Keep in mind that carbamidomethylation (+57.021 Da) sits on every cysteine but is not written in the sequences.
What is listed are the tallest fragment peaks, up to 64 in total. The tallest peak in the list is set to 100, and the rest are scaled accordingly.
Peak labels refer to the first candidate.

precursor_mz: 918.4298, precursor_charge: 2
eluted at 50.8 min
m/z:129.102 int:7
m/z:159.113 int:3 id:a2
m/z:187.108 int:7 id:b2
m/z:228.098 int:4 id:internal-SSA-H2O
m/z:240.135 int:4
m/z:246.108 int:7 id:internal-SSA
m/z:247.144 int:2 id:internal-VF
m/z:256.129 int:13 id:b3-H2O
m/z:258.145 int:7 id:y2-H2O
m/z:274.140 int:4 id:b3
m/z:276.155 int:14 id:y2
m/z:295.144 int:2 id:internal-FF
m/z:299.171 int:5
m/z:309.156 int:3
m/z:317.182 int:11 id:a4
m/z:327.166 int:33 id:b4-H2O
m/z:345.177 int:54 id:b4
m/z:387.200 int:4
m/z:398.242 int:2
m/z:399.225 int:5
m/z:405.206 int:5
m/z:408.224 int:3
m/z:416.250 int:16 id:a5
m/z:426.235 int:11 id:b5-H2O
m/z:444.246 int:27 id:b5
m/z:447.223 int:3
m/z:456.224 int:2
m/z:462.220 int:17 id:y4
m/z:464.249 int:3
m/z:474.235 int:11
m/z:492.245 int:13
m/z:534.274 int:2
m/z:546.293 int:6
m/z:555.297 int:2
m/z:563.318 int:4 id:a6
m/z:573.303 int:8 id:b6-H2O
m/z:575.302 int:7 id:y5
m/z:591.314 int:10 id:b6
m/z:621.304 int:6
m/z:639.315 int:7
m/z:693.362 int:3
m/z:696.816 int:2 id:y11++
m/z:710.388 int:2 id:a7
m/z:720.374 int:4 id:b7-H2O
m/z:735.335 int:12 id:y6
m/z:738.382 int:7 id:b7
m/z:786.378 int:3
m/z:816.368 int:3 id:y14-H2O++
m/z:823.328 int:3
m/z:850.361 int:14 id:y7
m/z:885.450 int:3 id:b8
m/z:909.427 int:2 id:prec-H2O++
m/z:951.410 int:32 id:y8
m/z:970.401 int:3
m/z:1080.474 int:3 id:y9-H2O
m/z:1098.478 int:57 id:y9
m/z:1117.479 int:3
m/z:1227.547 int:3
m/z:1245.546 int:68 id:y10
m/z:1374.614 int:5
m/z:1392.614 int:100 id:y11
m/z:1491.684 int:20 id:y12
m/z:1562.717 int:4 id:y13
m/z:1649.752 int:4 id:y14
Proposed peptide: VSSAVFFFTDCLGEKE [very strong]
Chemical formula: C83H122N18O27S

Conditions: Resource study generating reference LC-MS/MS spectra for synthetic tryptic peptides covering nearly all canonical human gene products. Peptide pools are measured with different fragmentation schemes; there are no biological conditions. Recorded for this sample: run type: standard. Fragmentation | HCD. These are synthetic peptides, not a digest.